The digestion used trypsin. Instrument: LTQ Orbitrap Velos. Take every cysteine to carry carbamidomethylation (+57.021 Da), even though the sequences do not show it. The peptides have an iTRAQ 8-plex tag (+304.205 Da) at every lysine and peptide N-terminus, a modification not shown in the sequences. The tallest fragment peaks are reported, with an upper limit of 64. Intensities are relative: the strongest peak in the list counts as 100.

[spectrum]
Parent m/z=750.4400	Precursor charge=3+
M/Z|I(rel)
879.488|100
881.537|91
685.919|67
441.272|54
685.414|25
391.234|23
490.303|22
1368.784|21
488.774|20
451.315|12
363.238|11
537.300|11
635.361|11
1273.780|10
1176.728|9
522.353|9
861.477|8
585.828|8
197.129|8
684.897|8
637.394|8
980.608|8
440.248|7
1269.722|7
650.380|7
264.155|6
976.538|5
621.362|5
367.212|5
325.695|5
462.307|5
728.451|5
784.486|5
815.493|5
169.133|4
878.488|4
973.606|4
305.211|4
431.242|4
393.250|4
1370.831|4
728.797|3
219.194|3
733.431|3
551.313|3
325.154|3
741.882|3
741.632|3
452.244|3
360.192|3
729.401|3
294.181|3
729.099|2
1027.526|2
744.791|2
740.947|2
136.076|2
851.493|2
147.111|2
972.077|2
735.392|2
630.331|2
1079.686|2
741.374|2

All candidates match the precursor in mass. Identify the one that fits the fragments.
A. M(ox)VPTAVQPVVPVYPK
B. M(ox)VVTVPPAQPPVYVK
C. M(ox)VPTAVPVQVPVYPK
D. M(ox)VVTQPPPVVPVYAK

D. Matched b and y fragment ions: 3 for A, 4 for B, 3 for C and 20 for D.

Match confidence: 99%
Identified fragments: 136.076 [imm. Y], 169.133 [int. PV-CO], 197.129 [int. PV], 294.181 [int. PPV], 305.211 [intact tag], 360.192 [int. PVY], 391.234 [int. PPPV], 393.250 [int. PPVV], 441.272 [y5 2+], 451.315 [y1], 452.244 [b1], 490.303 [int. PPPVV], 522.353 [y2], 551.313 [b2], 637.394 [y9 2+], 650.380 [b3], 685.414 [y3], 685.919 [y10 2+], 784.486 [y4], 815.493 [b5-CH4SO], 851.493 [a5], 861.477 [b5-H2O], 879.488 [b5], 881.537 [y5], 976.538 [b6], 980.608 [y6], 1079.686 [y7], 1176.728 [y8], 1269.722 [b9], 1273.780 [y9], 1368.784 [b10], 1370.831 [y10]